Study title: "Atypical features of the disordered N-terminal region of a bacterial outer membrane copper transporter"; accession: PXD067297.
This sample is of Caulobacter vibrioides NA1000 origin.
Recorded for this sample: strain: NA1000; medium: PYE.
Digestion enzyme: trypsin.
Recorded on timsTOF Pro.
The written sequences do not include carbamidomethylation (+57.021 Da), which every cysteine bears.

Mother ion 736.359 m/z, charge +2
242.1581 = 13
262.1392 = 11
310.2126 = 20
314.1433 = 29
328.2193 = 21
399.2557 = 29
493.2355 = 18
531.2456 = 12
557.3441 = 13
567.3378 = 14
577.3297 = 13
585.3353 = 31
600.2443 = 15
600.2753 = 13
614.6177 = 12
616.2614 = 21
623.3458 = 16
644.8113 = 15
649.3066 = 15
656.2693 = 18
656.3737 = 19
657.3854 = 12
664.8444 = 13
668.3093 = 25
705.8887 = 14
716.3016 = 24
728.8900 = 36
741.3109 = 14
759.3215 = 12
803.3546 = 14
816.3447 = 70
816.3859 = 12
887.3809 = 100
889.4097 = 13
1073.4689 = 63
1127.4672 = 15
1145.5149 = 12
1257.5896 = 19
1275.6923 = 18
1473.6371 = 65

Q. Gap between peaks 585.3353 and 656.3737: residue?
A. gap=71.0384; residue=alanine (A); residue mass=71.0371

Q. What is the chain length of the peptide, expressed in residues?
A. Its length is 13 residues.

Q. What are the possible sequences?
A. {"TLLAWAGDNPERE": 0.99}

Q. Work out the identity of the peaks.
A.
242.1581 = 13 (?)
262.1392 = 11 (?)
310.2126 = 20 (b3-H2O)
314.1433 = 29 (?)
328.2193 = 21 (b3)
399.2557 = 29 (b4)
493.2355 = 18 (?)
531.2456 = 12 (?)
557.3441 = 13 (a5)
567.3378 = 14 (?)
577.3297 = 13 (?)
585.3353 = 31 (b5)
600.2443 = 15 (?)
600.2753 = 13 (?)
614.6177 = 12 (?)
616.2614 = 21 (?)
623.3458 = 16 (?)
644.8113 = 15 (?)
649.3066 = 15 (?)
656.2693 = 18 (?)
656.3737 = 19 (b6)
657.3854 = 12 (?)
664.8444 = 13 (?)
668.3093 = 25 (?)
705.8887 = 14 (?)
716.3016 = 24 (?)
728.8900 = 36 (?)
741.3109 = 14 (y6-H2O)
759.3215 = 12 (y6)
803.3546 = 14 (?)
816.3447 = 70 (y7)
816.3859 = 12 (?)
887.3809 = 100 (y8)
889.4097 = 13 (?)
1073.4689 = 63 (y9)
1127.4672 = 15 (y10-NH3)
1145.5149 = 12 (?)
1257.5896 = 19 (y11)
1275.6923 = 18 (?)
1473.6371 = 65 (?)

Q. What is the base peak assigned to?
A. For m/z 887.3809, the assignment is y8: the last 8 residues (AGDNPERE), charge 1+.

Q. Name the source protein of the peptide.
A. GTP cyclohydrolase 1 (folE, Q9AAY3), residues 38 to 50.

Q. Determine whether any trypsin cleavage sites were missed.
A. 1, on the C-terminal side of R12.